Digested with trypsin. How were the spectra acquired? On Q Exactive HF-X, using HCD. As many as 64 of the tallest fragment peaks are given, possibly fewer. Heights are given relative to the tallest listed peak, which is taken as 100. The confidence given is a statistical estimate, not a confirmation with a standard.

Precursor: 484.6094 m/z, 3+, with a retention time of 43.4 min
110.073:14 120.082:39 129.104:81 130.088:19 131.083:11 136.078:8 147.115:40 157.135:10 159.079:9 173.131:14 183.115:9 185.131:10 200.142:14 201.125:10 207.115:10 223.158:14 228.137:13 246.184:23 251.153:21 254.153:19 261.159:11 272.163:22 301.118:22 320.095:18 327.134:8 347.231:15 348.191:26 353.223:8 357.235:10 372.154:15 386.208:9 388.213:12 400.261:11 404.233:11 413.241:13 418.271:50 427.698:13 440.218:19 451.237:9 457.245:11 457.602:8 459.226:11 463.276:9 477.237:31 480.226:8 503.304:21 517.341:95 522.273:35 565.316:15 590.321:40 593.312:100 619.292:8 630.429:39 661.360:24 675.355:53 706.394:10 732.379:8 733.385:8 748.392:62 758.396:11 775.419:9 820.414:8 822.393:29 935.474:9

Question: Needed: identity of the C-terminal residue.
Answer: Lysine, K.

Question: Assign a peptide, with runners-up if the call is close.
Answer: KFAGVGDM[Oxidation]IVATVK
Reliability: confident

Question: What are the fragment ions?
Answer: y5 = 517.341 | y1-H2O = 129.104 | b7 = 675.355 | y4 = 418.271 | y1 = 147.115 | imm. F = 120.082 | y6 = 630.429 | b8 = 822.393 | y2 = 246.184 | int VAT = 272.163 | b5 = 503.304 | y1-NH3 = 130.088 | int VAT-H2O = 254.153 | int GDM[Oxidation] = 320.095 | y3 = 347.231 | int AGV = 228.137 | y4-H2O = 400.261 | b8-CH4SO = 758.396 | b4 = 404.233 | y4-NH3^2 = 201.125 | precursor-CH4SO^3 = 463.276 | b9 = 935.474
Further peaks fit a co-eluting peptide: HIAEAAISAIESNK/3 at m/z 485.27, with b2 = 251.153 | y2 = 261.159 | y3 = 348.191 | b4 = 451.237 | y4 = 477.237 | b5 = 522.273 | y5 = 590.321 | b6 = 593.312 | y6 = 661.360 | b7 = 706.394 | y7 = 748.392